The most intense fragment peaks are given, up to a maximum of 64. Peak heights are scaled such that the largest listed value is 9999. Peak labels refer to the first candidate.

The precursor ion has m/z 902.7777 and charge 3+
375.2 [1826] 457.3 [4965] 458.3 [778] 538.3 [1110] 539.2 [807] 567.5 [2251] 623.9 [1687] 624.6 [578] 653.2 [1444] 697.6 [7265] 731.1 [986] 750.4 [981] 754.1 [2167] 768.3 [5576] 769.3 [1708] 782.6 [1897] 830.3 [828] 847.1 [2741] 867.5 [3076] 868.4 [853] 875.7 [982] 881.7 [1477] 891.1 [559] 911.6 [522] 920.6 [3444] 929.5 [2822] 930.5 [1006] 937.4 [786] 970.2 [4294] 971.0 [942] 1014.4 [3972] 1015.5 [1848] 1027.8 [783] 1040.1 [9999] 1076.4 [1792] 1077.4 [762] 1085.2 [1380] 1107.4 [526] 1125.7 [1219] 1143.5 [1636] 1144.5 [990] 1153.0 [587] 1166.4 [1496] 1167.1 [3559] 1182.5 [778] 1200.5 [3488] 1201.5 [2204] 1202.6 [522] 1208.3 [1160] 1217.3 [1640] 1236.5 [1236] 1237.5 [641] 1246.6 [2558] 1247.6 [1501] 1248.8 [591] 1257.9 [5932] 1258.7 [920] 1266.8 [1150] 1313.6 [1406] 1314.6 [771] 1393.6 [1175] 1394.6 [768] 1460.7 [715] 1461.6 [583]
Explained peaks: {"y3": 375.2, "b3": 457.3, "b3 M+1": 458.3, "y4": 538.3, "b9++": 567.5, "b10++": 623.9, "y5": 653.2, "b11++": 697.6, "y12++": 731.1, "y6-H2O": 750.4, "b12++": 754.1, "y6": 768.3, "y6 M+1": 769.3, "b13++": 782.6, "b14++": 847.1, "y7": 867.5, "y7 M+1": 868.4, "y15++": 881.7, "b15-H2O++": 911.6, "b15++": 920.6, "b16++": 970.2, "y8": 1014.4, "y8 M+1": 1015.5, "b17++": 1027.8, "b18++": 1085.2, "y19++": 1125.7, "y9": 1143.5, "y9 M+1": 1144.5, "y10-H2O": 1182.5, "y10": 1200.5, "y10 M+1": 1201.5, "b20-H2O++": 1208.3, "b20++": 1217.3, "b10": 1246.6, "b10 M+1": 1247.6, "b21-H2O++": 1257.9, "b21++": 1266.8, "y11": 1313.6, "y11 M+1": 1314.6, "b11": 1393.6, "b11 M+1": 1394.6, "y12": 1460.7, "y12 M+1": 1461.6}
Possible identities:
1. [+229.1629]-AGVPM[+31.9898]EVMGLM[+15.9949]LGEFVDDYTVR: more likely than not, 70%
2. [+229.1629]-AGVPMEVM[+31.9898]GLM[+15.9949]LGEFVDDYTVR: less likely, 20%
Positional isomers that this scan does not fully resolve.
Source protein: 26S proteasome non-ATPase regulatory subunit 14 (PSMD14, O00487)

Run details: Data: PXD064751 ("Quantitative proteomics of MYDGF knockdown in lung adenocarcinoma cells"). Sample from Homo sapiens. Proteins were proteolysed with trypsin. Run on Orbitrap Fusion Lumos, fragmented with CID. MS2 resolution: low (0.5 m/z tolerance).